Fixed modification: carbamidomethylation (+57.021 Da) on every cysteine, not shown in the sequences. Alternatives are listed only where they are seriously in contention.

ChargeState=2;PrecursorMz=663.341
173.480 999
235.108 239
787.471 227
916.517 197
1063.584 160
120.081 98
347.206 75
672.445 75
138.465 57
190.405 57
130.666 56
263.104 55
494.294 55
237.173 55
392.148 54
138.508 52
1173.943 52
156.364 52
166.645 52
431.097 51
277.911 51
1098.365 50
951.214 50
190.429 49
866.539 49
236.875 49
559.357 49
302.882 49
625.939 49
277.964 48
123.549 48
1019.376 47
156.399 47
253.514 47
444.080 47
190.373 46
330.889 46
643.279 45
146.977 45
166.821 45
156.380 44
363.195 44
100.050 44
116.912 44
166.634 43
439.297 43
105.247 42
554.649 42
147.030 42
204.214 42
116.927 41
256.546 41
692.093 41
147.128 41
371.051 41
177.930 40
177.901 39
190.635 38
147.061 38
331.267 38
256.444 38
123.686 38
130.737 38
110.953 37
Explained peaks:
| m/z | ion |
|---|---|
| 347.206 | y3+ |
| 559.357 | y5+ |
| 672.445 | y6+ |
| 787.471 | y7+ |
| 916.517 | y8+ |
| 1063.584 | y9+ |
| 263.104 | b2+ |
| 235.108 | a2+ |
| 392.148 | internal FED |
| 120.081 | immonium F |
Sequence: DFFEDLLVATR (99%)
Cleavages seen: 6 of 10
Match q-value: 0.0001
From protein: Aminotransferase (DVU_0891, Q72DN8)

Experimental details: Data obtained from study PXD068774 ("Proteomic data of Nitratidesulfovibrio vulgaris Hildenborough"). The biological source of the sample is Nitratidesulfovibrio vulgaris str. Hildenborough. Experimental condition: strain: Hildenborough DSM 644; material: whole cell pellet; treatment: no sulfamethoxazole; dose: 0 µM; medium: hydrogen, acetate, sulfate; time: day 31, late stationary phase; extract: tryptic digest of crude extract. Peptides were generated by digestion with trypsin. The mass spectrometer used was Orbitrap Fusion, with HCD as the fragmentation method.